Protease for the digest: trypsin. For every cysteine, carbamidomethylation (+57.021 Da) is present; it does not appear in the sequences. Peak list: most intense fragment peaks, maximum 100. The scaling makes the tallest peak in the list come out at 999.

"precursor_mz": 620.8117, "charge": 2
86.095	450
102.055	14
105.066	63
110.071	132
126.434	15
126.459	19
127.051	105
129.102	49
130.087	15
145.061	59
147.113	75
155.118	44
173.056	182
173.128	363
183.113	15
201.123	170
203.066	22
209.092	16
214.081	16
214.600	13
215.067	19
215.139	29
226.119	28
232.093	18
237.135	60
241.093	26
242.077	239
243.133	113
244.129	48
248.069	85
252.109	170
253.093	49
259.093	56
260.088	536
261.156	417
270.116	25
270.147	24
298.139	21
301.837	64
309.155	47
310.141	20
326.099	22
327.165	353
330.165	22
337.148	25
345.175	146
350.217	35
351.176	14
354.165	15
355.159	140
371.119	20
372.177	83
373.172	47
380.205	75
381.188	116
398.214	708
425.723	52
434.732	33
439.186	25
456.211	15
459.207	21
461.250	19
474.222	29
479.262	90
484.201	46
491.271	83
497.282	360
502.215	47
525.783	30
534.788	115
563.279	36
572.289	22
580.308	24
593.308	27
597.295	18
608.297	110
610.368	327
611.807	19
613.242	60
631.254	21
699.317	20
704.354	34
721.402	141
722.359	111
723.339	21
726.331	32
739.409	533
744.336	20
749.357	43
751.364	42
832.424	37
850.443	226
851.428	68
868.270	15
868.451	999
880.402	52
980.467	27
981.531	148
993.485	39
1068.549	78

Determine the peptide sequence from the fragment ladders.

Precursor: m/z 620.8117; charge: 2+; neutral mass: 1239.609 Da.

y ions, from the C-terminus, starting at water plus a proton (19.018):
y1 147.113: +128.095 = K
y2 261.156: +114.043 = N
y3 398.214: +137.058 = H
y4 497.282: +99.068 = V
y5 610.368: +113.086 = L/I
y6 739.409: +129.041 = E
y7 868.451: +129.042 = E
y8 981.531: +113.080 = L/I
From the last y ion up to MH+: 259.09 = a gap (could be C(+57.02) + V, or M + Q, in either order)

b-ion series, N-terminus onward, starting at 1.007 (a proton):
b2 173.056: +172.049 = a gap (could be D + G, in either order)
b3 260.088: +87.032 = S
b4 373.172: +113.084 = L/I
b5 502.215: +129.043 = E
b6 631.254: +129.039 = E
b7 744.336: +113.082 = L/I
b9 980.467: +236.131 = a gap (could be H + V, in either order)
MH+ - H2O - last b ion: 242.14 = a gap (could be E + L/I, or K + N, in either order)

Putting the steps together: {172.049}SLEELVHNK. This is not a full sequence. Leu and Ile weigh the same, so both are written L.

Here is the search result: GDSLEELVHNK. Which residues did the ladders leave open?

GD accounts for the 172.049 gap (calc. 172.048).
Peptide mass: 1239.610 Da (calculated).

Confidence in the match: 99%
Identified fragments: y1 147.113, y2 261.156, y3 398.214, y4 497.282, y5 610.368, y6 739.409, y7 868.451, y7^2 434.732, y8 981.531, y8^2 491.271, y9^2 534.788, b2 173.056, b3 260.088, b4 373.172, b5 502.215, b6 631.254, b7 744.336, b9 980.467, y1-H2O 129.102, y1-NH3 130.087, y2-NH3 244.129, y3-H2O 380.205, y3-NH3 381.188, y6-H2O 721.402, y7-H2O 850.443, y7-NH3 851.428, y7-H2O^2 425.723, y9-H2O^2 525.783, b3-H2O 242.077, b4-H2O 355.159, b5-H2O 484.201, b6-H2O 613.242, b7-H2O 726.331, a2 145.061, a3 232.093, a4 345.175, a5 474.222, parent-H2O^2 611.807, int(SL-CO) 173.128, int(SL-H2O) 183.113, int(SL) 201.123, int(DS) 203.066, int(LE-CO) 215.139, int(VH) 237.135, int(LE) 243.133, int(HN) 252.109, int(EE) 259.093, int(SLE) 330.165, int(LVH) 350.217, int(VHN) 351.176, int(LEE-H2O) 354.165, int(LEE) 372.177, int(SLEE) 459.207, int(ELVH) 479.262, immonium L/I 86.095, immonium E 102.055, immonium H 110.071